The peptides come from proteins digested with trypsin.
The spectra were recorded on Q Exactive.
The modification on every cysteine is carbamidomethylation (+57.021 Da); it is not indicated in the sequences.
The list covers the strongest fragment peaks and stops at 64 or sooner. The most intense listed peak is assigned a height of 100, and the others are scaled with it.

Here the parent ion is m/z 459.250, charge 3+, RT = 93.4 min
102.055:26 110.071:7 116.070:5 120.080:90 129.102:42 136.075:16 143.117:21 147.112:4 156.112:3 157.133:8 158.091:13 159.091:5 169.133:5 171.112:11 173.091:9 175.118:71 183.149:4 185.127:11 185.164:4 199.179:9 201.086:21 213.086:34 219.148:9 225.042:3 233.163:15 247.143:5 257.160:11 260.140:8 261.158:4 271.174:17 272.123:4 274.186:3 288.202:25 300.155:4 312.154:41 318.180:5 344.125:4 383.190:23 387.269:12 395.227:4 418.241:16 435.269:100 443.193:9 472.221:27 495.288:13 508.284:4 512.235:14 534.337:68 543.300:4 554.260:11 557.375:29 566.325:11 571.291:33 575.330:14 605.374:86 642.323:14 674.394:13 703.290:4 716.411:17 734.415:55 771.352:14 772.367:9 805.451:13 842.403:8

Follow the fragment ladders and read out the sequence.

A neutral mass of 1374.728 Da follows from the precursor at m/z 459.250 with charge 3+.

y ladder, starting at 19.018 for water plus a proton, read from the C-terminus:
y1 175.118: +156.100 = R
y2 288.202: +113.084 = L/I
y3 435.269: +147.067 = F
y4 534.337: +99.068 = V
y5 605.374: +71.037 = A
y6 734.415: +129.041 = E
y7 805.451: +71.036 = A
From the final y ion to the full peptide (MH+): 570.28 = a stretch that the mass alone does not identify

b series, N-terminal end first, starting from the mass of a proton (1.007):
b2 260.140: +259.133 = maybe K + M; order not shown
b4 472.221: +212.081 = maybe D + P; order not shown
b5 571.291: +99.070 = V
b6 642.323: +71.032 = A
b8 842.403: +200.080 = maybe A + E; order not shown

So far the sequence reads <gap 259.133><gap 212.081>VAEAVFLR, with masses in place of the unread parts. L stands for leucine or isoleucine, which have the same mass.

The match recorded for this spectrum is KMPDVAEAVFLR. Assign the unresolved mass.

KM weighs 259.135, for the gap of 259.133.
PD weighs 212.080, for the gap of 212.081.
The whole peptide comes to 1374.733 Da, against 1374.728 measured.

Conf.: 0.99
Fragment matches: 102.055 is imm(E), 120.080 is imm(F), 143.117 is VA-28 internal, 158.091 is y1-17, 171.112 is VA internal, 173.091 is AE-28 internal, 175.118 is y1, 201.086 is AE internal, 213.086 is PD internal, 219.148 is VF-28 internal, 233.163 is FL-28 internal, 247.143 is VF internal, 260.140 is b2, 261.158 is FL internal, 271.174 is y2-17, 272.123 is AEA internal, 288.202 is y2, 300.155 is VAE internal, 312.154 is PDV internal, 318.180 is AVF internal, 344.125 is MPD internal, 383.190 is PDVA internal, 418.241 is y3-17, 435.269 is y3, 443.193 is MPDV internal, 472.221 is b4, 512.235 is PDVAE internal, 534.337 is y4, 554.260 is b5-17, 571.291 is b5, 605.374 is y5, 642.323 is b6, 716.411 is y6-18, 734.415 is y6, 805.451 is y7, 842.403 is b8